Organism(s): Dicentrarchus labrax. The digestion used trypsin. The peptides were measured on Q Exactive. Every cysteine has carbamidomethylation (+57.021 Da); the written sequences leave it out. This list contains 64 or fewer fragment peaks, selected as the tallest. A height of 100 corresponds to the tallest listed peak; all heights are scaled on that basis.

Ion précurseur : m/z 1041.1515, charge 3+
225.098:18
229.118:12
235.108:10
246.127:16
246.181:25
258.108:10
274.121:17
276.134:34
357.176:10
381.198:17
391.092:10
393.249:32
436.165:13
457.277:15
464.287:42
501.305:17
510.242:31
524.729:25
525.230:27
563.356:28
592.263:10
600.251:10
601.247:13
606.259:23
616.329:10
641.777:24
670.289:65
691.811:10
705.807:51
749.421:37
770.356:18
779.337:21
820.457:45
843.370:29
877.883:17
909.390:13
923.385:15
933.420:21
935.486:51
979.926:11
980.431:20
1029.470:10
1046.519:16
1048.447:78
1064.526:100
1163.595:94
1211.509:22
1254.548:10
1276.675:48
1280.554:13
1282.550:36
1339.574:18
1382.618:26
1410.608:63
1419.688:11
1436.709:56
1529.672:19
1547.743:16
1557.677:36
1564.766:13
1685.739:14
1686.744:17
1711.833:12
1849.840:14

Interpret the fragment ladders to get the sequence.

The precursor at m/z 1041.1515, charge 3+, has a neutral mass of 3120.433 Da.

y series, C-terminal residue first, counted from water plus a proton (19.018):
y2 246.181: +227.163 = a gap that may be K + V (this step gives no order)
y3 393.249: +147.068 = F
y4 464.287: +71.038 = A
y5 563.356: +99.069 = V
y(n) 749.421: +186.065 = a gap that may be W, or A + D, or E + G (this step gives no order)
y(n) 820.457: +71.036 = A
y(n) 935.486: +115.029 = D
y(n) 1064.526: +129.040 = E
y(n) 1163.595: +99.069 = V
y(n) 1276.675: +113.080 = L/I
y(n) 1436.709: +160.034 = C(+57.02)
y(n) 1564.766: +128.057 = Q
y(n) 1711.833: +147.067 = F
How far from the last y ion to MH+? 1409.61 = an unresolved gap

b series read N-terminus first; origin at a proton (1.007):
b2 225.098: +224.091 = a gap that may be H + S (this step gives no order)
b3 381.198: +156.100 = R
b4 510.242: +129.044 = E
b6 770.356: +260.114 = a gap that may be L/I + M(+15.99), or P + Y (this step gives no order)
b7 933.420: +163.064 = Y
b8 1048.447: +115.027 = D
b9 1211.509: +163.062 = Y
b10 1282.550: +71.041 = A
b11 1339.574: +57.024 = G
b12 1410.608: +71.034 = A
b13 1557.677: +147.069 = F
b14 1685.739: +128.062 = Q

What the steps support is [224.091]RE[260.114]YDYAGAFQCLVEDA[186.065]VAF[227.163]; they leave the rest open. Mass does not tell L from I, so L stands for either.

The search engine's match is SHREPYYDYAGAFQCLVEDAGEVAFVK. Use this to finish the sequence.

- SH: calculated 224.091, observed 224.091
- PY: calculated 260.116, observed 260.114
- GE: calculated 186.064, observed 186.065
- VK: calculated 227.163, observed 227.163
Total: 3120.429 Da calculated, 3120.433 Da from the precursor.

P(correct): 99%
Annotation: y2 at 246.181 | y3 at 393.249 | y4 at 464.287 | y5 at 563.356 | y7 at 749.421 | y8 at 820.457 | y9 at 935.486 | y10 at 1064.526 | y11 at 1163.595 | y12 at 1276.675 | y13 at 1436.709 | y14 at 1564.766 | y15 at 1711.833 | b2 at 225.098 | b3 at 381.198 | b4 at 510.242 | b6 at 770.356 | b7 at 933.420 | b8 at 1048.447 | b8^2 at 524.729 | b9 at 1211.509 | b9^2 at 606.259 | b10 at 1282.550 | b10^2 at 641.777 | b11 at 1339.574 | b11^2 at 670.289 | b12 at 1410.608 | b12^2 at 705.807 | b13 at 1557.677 | b13^2 at 779.337 | b14 at 1685.739 | b14^2 at 843.370 | b15^2 at 923.385 | b16^2 at 979.926 | b17^2 at 1029.470 | y10-H2O at 1046.519 | y13-NH3 at 1419.688 | y14-NH3 at 1547.743 | a10 at 1254.548 | a12 at 1382.618 | a13 at 1529.672 | VE internal at 229.118 | YA internal at 235.108 | CL-CO internal at 246.127 | AGE internal at 258.108 | CL internal at 274.121 | FQ internal at 276.134 | AGEV internal at 357.176 | FQC internal at 436.165 | b8^2 13C at 525.230 | b16^2 13C at 980.431 | b14 13C at 1686.744